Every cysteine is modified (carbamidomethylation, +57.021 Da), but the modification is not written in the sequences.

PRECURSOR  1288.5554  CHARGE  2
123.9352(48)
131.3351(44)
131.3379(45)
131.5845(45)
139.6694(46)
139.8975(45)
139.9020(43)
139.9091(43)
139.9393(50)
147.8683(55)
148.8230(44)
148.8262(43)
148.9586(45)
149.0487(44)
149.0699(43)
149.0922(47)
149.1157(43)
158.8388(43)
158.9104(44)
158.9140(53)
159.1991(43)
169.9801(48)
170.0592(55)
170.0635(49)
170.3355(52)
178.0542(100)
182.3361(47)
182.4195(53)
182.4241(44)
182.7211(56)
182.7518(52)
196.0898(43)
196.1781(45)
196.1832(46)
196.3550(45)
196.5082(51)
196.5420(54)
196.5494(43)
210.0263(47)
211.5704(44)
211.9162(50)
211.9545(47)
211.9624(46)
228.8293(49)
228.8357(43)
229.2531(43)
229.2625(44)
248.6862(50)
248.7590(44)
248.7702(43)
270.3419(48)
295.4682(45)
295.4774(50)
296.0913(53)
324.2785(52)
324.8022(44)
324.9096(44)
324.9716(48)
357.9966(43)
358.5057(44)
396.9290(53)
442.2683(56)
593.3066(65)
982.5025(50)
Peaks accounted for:
593.3066 → y5
982.5025 → y8
Call: VGDEECTTGNNGTCVFELRPGTY - uncertain
Measured neutral mass: 2575.096 Da

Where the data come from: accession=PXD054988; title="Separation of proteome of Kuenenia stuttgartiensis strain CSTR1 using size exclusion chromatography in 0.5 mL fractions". The sample under study is from Candidatus Kuenenia stuttgartensis. enzyme=trypsin. The measurements used Orbitrap Fusion as the mass spectrometer and HCD for fragmentation.